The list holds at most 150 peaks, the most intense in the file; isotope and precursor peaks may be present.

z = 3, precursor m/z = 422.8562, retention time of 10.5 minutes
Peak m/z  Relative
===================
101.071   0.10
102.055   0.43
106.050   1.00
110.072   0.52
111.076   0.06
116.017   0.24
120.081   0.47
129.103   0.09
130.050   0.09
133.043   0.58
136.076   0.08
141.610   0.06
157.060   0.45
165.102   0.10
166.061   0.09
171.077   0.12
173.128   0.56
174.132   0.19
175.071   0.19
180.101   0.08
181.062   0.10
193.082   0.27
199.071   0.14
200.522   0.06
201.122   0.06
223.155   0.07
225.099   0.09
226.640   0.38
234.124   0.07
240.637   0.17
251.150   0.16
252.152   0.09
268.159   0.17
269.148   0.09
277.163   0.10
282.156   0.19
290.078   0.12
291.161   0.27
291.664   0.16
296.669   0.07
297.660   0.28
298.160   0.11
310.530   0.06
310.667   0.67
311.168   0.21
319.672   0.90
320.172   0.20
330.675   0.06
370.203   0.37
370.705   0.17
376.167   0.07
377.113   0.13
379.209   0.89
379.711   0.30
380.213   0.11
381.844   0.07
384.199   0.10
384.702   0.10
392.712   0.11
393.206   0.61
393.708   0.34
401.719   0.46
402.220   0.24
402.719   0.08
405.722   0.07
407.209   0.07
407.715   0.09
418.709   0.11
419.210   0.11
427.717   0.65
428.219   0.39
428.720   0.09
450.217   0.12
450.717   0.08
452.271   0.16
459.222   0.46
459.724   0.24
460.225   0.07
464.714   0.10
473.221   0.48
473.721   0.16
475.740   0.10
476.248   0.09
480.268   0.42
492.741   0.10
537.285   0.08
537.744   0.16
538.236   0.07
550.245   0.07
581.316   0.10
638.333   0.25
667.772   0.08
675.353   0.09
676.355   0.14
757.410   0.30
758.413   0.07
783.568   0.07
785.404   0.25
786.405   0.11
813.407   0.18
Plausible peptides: {"RVSHTGFC(+57.02)ESS": "very strong, 99%"}
Chemical formula: C51H79N17O19S; Mass error: +0.7 ppm; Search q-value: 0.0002; From protein: Plasma retinol-binding protein II (LOC106578982, A0A1S3NEB8); Order not shown by the fragments: R1-H4
Marked peaks: 102.055 imm E, 106.050 y1, 110.072 imm H, 111.076 imm H M+1, 120.081 b2-NH3++, 133.043 imm C(cam), 175.071 y2-H2O, 193.082 y2, 225.099 internal SH, 240.637 b4++, 282.156 b5-H2O++, 291.161 b5++, 291.664 b5++ M+1, 310.667 b6-H2O++, 311.168 b6-H2O++ M+1, 319.672 b6++, 320.172 b6++ M+1, 377.113 internal C(+57.02)ES, 384.199 b7-H2O++, 384.702 b7-H2O++ M+1, 393.206 b7++, 393.708 b7++ M+1, 452.271 a4, 473.221 b8++, 473.721 b8++ M+1, 480.268 b4, 537.744 b9++, 581.316 b5, 638.333 b6, 757.410 a7, 758.413 a7 M+1, 785.404 b7, 786.405 b7 M+1

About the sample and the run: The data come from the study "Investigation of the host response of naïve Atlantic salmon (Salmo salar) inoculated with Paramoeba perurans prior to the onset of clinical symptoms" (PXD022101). The sample was sourced from Salmo salar. Sample conditions: material: blood serum. Proteolysis: trypsin. Spectra were acquired by HCD fragmentation; the instrument was Q Exactive.